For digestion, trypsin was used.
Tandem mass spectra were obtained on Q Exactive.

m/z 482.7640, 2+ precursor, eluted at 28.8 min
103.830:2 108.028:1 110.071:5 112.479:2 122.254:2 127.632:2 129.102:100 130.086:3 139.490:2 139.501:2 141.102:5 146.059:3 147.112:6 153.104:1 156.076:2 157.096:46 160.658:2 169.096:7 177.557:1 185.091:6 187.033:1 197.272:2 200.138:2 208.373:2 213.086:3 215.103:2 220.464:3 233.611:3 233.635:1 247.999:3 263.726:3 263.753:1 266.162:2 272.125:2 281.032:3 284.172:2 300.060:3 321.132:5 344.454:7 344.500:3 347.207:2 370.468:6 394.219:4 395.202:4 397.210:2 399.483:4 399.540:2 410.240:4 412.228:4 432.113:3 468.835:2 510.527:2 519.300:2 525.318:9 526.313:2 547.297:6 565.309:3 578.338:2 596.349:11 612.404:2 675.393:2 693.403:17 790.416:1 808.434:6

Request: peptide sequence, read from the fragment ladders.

Converting the precursor at m/z 482.7640 (2+) to neutral mass gives 963.513 Da.

y-ion ladder, read starting at the C-terminus, from H2O plus a proton (19.018):
y1 147.112: +128.094 = K
y2 284.172: +137.060 = H
y3 412.228: +128.056 = Q
y4 525.318: +113.090 = L/I
y5 596.349: +71.031 = A
y6 693.403: +97.054 = P
y7 808.434: +115.031 = D
Between the last y ion and the whole peptide (MH+): 156.09 = a mass that would fit R, or G + V

The b ions, taken from the N-terminus, build up from a proton (1.007):
b? 157.096: +156.089 = a mass that would fit R, or G + V
b? 272.125: +115.029 = D

From these steps alone: [156.089 Da]DPALQHK. L = Leu or Ile.

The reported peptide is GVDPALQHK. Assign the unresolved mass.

156.089 Da is GV, whose residues add up to 156.090.
Its calculated mass is 963.514 Da, and the precursor gives 963.513.

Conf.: 99%
Fragment matches:
110.071,imm(H)
129.102,a2
130.086,y1-NH3
141.102,int PA-CO
147.112,y1
157.096,b2
169.096,int PA
185.091,int DP-CO
213.086,int DP
215.103,int VD
266.162,y2-H2O
272.125,b3
284.172,y2
347.207,y6 2+
394.219,y3-H2O
395.202,y3-NH3
397.210,int DPAL
410.240,int PALQ
412.228,y3
525.318,y4
547.297,int PALQH
596.349,y5
693.403,y6
790.416,y7-H2O
808.434,y7